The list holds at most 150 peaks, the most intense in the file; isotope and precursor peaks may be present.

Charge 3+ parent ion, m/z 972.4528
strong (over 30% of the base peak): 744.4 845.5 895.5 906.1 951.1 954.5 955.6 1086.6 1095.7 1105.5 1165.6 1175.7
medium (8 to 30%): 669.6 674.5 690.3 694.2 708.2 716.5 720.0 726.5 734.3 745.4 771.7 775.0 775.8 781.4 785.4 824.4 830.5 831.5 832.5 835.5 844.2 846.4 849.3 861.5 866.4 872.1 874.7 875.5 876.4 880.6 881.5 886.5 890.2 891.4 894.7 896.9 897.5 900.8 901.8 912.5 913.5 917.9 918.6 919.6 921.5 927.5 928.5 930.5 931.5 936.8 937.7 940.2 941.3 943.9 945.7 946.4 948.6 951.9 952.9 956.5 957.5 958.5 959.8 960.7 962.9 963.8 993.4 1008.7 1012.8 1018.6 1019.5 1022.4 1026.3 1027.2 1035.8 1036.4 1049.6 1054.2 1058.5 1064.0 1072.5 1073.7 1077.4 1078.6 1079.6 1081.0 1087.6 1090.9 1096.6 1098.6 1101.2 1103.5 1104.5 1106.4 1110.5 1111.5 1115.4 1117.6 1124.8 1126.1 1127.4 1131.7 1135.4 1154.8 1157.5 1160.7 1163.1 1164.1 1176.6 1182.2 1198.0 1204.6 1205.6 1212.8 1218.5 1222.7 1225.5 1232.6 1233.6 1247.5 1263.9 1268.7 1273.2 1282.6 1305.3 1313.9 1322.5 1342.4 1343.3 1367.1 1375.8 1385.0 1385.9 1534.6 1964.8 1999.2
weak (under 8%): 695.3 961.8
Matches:
  TLFWC[Carbamidomethyl]PITNAGSEGYLEMTPEEELK	0.90
Elemental formula: C130H195N29O43S2
Error: -1.3 ppm
Share of listed intensity explained: 25%
Cleavages seen: 9 of 24
Precursor neutral mass: 2914.337 Da
Order not fixed by the main ion series: T1-C5, P6-T8, N9-A10, G11-E13, E17-M18, P20-K25
Matched peaks:
744.4	y6
845.5	y7
1105.5	y9
1218.5	y10
720.0	y12^2
708.2	b5
1019.5	b8
1204.6	b10
1534.6	b14
906.1	b16^2
1086.6	b19^2
1095.7	y20-H2O^2
1175.7	y21-H2O^2
690.3	b5-H2O
745.4	y6+i
846.4	y7+i
1106.4	y9+i
1205.6	b10+i

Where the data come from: Sample from Magallana gigas. Enzyme: trypsin. The fragment scans are low resolution (about ±0.5 m/z).